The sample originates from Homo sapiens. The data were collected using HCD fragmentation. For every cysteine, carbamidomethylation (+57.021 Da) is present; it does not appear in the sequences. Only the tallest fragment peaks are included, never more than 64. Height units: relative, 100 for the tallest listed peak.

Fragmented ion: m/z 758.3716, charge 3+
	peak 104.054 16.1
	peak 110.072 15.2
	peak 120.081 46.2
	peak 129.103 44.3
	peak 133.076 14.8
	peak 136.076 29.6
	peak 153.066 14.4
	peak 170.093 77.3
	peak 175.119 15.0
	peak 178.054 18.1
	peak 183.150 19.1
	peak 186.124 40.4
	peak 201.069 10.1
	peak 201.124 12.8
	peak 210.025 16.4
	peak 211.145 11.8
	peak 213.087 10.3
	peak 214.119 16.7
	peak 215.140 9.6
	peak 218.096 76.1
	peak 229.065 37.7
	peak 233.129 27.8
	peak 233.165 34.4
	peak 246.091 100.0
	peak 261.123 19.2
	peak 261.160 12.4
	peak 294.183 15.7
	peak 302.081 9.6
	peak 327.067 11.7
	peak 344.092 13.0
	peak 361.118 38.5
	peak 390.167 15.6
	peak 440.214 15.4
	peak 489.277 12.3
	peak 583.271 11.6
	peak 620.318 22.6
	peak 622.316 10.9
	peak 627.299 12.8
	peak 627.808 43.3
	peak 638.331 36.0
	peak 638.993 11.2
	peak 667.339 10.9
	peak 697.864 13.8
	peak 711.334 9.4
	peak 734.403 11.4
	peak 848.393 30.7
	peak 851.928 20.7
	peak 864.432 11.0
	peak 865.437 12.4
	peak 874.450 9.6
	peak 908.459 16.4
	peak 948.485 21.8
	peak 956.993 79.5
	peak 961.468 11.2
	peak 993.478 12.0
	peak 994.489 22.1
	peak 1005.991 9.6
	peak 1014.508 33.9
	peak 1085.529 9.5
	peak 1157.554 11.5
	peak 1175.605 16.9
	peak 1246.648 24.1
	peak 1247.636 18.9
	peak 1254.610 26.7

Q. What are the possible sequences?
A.
1. NMDPLNDNIATLLHQSSDKF: confident, 99%

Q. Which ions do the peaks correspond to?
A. {"246.09": "b2", "956.99": "y17++", "218.10": "a2", "120.08": "F immonium", "361.12": "b3", "229.07": "b2-NH3", "638.33": "y17+++", "1014.51": "y18++", "848.39": "y7", "1246.65": "y11", "948.49": "y17-NH3++", "851.93": "y15++", "183.15": "internal PL-CO", "1175.61": "y10", "908.46": "y16++", "104.05": "M immonium", "294.18": "y2", "440.21": "internal DPLN", "110.07": "H immonium", "344.09": "b3-NH3", "211.15": "internal PL", "583.27": "y5", "961.47": "y8", "667.34": "internal PLNDNI", "213.09": "internal DP", "215.14": "internal TL", "1005.99": "y18-NH3++", "711.33": "y6"}